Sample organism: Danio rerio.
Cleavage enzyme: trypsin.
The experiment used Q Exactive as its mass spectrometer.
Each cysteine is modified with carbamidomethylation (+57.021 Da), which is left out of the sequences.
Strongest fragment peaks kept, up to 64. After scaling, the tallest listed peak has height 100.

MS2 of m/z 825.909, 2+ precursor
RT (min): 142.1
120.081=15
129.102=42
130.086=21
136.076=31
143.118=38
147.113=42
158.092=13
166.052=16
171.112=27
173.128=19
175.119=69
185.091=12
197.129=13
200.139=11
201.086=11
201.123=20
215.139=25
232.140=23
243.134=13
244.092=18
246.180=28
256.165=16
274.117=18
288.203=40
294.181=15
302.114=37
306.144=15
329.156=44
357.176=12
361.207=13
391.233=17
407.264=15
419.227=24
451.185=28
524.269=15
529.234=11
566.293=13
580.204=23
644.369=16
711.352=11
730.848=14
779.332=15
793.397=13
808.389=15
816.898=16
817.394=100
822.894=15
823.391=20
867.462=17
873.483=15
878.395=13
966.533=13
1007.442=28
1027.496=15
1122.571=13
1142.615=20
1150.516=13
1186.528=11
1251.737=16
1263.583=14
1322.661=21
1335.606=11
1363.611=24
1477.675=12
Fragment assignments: 136.076 = imm. Y; 158.092 = y1-NH3; 175.119 = y1; 244.092 = internal-GDA; 288.203 = y2; 329.156 = b3; 357.176 = internal-ELN; 529.234 = b5; 644.369 = y5; 779.332 = b7; 816.898 = p-H2O^2; 817.394 = p-NH3^2; 878.395 = b8; 1007.442 = b9; 1122.571 = y9; 1322.661 = y11; 1363.611 = b12; 1477.675 = y13-NH3
Best candidate: RGDAESYVELNELR
Confidence: very strong
Not ruled out: nothing close
PTMs: none; Monoisotopic mass: 1649.8009 Da; Explained intensity: 37%; Backbone bonds with an ion: 7 of 13; Protein: Anion exchange protein (slc4a1a, Q7ZZJ7); Species: Danio rerio; Measured neutral mass: 1649.803 Da; Order not fixed by the main ion series: R1-D3, A4-E5, S6-Y7, L10-E12